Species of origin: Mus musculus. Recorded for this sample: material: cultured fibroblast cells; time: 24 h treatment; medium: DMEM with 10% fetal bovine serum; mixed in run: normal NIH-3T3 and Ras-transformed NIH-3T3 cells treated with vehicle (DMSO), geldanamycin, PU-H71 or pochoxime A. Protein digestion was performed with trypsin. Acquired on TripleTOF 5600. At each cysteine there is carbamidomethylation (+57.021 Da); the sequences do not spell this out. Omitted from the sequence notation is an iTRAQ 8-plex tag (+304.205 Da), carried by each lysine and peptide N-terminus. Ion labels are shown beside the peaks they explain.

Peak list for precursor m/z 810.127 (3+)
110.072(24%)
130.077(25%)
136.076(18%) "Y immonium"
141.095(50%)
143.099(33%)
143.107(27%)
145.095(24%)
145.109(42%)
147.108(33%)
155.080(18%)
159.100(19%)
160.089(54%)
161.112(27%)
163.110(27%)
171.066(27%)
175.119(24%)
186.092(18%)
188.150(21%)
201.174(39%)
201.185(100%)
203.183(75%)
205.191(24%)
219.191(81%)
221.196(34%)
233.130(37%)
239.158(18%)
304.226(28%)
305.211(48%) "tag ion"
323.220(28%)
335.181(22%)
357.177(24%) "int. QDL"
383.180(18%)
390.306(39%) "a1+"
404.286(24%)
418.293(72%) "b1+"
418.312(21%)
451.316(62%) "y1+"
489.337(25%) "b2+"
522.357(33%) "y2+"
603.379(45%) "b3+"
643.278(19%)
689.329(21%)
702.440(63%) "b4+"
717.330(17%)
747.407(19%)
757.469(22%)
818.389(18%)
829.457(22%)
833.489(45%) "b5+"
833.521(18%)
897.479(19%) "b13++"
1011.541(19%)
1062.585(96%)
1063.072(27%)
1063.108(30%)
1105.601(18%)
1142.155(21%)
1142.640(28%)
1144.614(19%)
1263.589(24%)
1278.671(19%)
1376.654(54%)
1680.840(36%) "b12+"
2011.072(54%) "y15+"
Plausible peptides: {"LANVMMGPYRQDLLAK": "99%"}
Backbone bonds with an ion: 9 of 15
Protein match: Vinculin (Vcl, Q64727)
Protein positions: 529-544
Species: Mus musculus
Observed mass: 2427.359 Da
Stretches of unproven order: M6-D12